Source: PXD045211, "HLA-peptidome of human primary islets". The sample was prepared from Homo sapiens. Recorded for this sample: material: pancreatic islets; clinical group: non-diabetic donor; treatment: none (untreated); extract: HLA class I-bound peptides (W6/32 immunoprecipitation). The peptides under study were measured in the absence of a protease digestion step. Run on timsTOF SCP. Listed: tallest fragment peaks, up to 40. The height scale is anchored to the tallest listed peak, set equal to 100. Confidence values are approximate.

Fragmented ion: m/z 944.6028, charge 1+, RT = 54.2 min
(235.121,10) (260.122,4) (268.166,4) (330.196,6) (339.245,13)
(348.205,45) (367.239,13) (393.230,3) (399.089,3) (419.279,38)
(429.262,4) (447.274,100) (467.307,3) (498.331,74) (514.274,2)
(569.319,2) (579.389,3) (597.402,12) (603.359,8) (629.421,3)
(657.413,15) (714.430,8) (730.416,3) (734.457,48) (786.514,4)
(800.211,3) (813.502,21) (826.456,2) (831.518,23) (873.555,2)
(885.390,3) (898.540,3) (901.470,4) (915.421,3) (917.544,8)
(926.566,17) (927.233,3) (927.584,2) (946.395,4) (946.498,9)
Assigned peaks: {"y5": 498.33, "y6 +V": 597.40, "y7 +H": 734.46, "y8 +P": 831.52, "b3 +LPH": 348.21, "b4 +V": 447.27, "b6 +PL": 657.41, "b7 +G": 714.43, "b8 +V": 813.50, "b4-H2O": 429.26, "a4": 419.28, "a6": 629.42, "internal PH": 235.12, "internal PLG": 268.17, "internal VPLG": 367.24}
Proposed sequence: LPHVPLGVI
Conf.: 99%
Mods: none
Calculated monoisotopic mass: 943.5855 Da
Precursor error: +10.6 ppm
Intensity explained: 78%
Backbone bonds with an ion: 7 of 8
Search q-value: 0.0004
Organism: Homo sapiens